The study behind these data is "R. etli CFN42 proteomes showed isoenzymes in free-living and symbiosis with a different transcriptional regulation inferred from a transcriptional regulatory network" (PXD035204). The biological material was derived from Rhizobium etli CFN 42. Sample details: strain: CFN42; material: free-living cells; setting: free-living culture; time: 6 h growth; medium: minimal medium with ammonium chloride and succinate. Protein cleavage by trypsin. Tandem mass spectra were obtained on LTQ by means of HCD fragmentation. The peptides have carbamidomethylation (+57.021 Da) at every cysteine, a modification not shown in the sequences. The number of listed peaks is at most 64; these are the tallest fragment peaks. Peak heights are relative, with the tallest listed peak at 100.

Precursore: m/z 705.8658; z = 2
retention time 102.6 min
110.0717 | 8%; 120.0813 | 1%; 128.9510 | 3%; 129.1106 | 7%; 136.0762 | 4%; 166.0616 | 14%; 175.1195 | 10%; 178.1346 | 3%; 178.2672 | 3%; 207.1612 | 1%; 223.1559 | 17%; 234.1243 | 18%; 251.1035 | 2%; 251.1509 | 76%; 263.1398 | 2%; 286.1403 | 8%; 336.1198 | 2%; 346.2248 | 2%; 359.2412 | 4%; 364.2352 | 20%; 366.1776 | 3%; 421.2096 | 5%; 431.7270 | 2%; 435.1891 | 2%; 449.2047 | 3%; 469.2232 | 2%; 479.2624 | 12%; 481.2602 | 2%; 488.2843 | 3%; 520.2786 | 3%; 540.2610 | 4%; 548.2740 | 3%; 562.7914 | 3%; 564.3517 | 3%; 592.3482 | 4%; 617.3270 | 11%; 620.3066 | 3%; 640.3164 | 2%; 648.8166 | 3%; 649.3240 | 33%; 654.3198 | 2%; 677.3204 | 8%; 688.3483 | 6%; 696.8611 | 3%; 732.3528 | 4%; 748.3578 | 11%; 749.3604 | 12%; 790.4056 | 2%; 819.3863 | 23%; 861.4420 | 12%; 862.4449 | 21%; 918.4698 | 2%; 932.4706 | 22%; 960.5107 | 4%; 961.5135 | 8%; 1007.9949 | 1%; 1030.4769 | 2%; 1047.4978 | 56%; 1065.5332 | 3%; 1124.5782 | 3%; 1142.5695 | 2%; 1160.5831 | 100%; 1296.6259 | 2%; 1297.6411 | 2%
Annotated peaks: y1+ (175.1195); y3+ (359.2412); y4+ (488.2843); y5+ (617.3270); y6+ (732.3528); y7+ (819.3863); y8+ (932.4706); y9+ (1047.4978); y10+ (1160.5831); y11+ (1297.6411); y11++ (649.3240); b2+ (251.1509); b3+ (364.2352); b4+ (479.2624); b5+ (592.3482); y9-NH3+ (1030.4769); y10-H2O+ (1142.5695); y11-H2O++ (640.3164); b3-H2O+ (346.2248); a2+ (223.1559); a5+ (564.3517); prec-H2O++ (696.8611); internal HLD (366.1776); H immonium (110.0717)
Best hit: LHLDISDEELAR
Chance of being right: 99%
Other candidates: none in contention
PTMs: none; Calculated mass: 1409.7151 Da; Precursor error: +1.4 ppm; Bond coverage: 10 of 11; Source protein: Dihydroxy-acid dehydratase protein (ilvDch2, Q2K5G0); Location: 519-530
Apparently also in the isolation window: LGDYVLAHAYMR (2+), giving b3+ (286.1403); b4+ (449.2047); y3+ (469.2232); y4+ (540.2610); b5+ (548.2740); y5+ (677.3204); y6+ (748.3578); y7+ (861.4420); y8+ (960.5107)